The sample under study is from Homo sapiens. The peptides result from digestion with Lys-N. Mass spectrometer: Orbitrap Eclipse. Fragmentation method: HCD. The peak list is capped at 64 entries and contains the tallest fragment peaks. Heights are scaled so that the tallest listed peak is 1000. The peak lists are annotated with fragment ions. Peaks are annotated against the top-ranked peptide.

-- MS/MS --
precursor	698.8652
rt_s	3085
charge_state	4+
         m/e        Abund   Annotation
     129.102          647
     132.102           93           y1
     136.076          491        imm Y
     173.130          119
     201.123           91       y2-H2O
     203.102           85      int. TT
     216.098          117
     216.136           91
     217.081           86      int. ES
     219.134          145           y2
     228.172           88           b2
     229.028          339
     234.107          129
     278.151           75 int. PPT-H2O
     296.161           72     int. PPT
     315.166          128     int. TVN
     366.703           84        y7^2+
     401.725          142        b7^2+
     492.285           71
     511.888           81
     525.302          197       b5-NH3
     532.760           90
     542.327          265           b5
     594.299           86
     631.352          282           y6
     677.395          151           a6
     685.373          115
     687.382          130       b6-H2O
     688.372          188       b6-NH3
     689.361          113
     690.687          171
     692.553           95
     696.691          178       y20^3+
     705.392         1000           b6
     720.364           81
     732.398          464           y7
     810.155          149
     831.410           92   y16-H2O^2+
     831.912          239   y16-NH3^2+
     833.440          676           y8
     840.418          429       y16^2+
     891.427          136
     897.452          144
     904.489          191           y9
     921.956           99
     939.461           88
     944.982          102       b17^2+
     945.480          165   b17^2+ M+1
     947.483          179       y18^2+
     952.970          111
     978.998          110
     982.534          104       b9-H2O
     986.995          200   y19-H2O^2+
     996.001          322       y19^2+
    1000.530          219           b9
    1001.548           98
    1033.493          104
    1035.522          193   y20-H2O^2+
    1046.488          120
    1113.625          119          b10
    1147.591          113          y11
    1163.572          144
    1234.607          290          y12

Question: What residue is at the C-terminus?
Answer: Leucine or isoleucine [L/I].

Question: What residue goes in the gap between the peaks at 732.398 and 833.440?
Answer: The interval measures 101.042 and matches threonine (T), residue mass 101.048.

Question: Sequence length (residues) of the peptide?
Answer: It has 26 residues.

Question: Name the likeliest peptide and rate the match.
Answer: KVTVNYPPTITESKSNEATTGRQASL
Est. probability: 99%

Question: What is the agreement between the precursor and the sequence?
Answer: theoretical_mz=698.8661; error=-1.3 ppm.

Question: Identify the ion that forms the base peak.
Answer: m/z 705.392 is identified as b6, representing the first 6 residues (KVTVNY), charge 1+.

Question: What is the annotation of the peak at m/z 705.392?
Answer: m/z 705.392 is identified as b6, representing the first 6 residues (KVTVNY), charge 1+.

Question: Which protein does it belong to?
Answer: Limbic system-associated membrane protein (LSAMP, Q13449), residues 212 to 237.